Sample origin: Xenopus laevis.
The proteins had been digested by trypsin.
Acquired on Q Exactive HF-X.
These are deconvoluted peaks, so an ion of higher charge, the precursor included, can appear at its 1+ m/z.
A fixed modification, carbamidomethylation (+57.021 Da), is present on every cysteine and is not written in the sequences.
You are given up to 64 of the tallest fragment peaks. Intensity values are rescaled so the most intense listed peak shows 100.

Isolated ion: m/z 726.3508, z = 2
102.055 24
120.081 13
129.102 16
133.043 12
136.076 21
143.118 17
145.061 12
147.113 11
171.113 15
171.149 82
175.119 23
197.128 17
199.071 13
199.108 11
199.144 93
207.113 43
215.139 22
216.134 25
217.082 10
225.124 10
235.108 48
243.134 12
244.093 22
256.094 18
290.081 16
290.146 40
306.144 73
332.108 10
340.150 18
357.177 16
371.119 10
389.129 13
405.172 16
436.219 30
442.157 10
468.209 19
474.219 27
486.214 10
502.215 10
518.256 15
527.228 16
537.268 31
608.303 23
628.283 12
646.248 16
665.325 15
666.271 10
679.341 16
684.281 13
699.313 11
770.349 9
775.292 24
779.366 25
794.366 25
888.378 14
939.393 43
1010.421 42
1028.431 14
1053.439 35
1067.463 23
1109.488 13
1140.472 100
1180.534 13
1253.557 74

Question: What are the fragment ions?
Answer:
mz,ion
175.119,y1
290.146,y2
405.172,y3
518.256,y4
665.325,y5
779.366,y6
939.393,y7
1053.439,y8
527.228,y8^2
1140.472,y9
1253.557,y10
199.144,b2
770.349,b7-NH3
171.149,a2
120.081,imm. F
133.043,imm. C(cam)

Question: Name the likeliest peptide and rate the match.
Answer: VVLSNCNFLDDR
Confidence in the match: 0.99
Alternatives: none in contention

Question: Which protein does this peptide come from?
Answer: Cystatin domain-containing protein (XELAEV_18029648mg, A0A974HHY9), residues 230 to 241 (not unique: other genes encoding it, 3).